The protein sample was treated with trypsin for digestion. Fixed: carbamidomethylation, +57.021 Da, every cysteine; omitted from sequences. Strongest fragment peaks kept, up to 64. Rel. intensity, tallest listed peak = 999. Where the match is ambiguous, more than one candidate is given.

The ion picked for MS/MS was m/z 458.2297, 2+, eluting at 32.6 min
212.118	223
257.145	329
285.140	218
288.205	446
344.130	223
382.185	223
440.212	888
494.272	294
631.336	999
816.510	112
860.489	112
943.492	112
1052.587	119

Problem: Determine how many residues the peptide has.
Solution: Residues: 7.

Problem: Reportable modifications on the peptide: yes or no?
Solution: Nope.

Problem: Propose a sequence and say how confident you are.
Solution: HFPMDLR
Confidence in the match: 0.95

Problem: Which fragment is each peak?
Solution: a2 (257.145) | b2 (285.140) | y2 (288.205) | internal PMD (344.130) | b3 (382.185) | y5 (631.336)

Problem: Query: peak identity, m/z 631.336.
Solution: The peak at m/z 631.336 belongs to y5, i.e. the last 5 residues (PMDLR), charge 1+.

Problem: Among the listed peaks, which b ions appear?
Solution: b2 and b3.

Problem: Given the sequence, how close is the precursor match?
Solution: The theoretical m/z is 458.2289, which gives an error of +1.7 ppm.

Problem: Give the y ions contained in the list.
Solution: y2 and y5.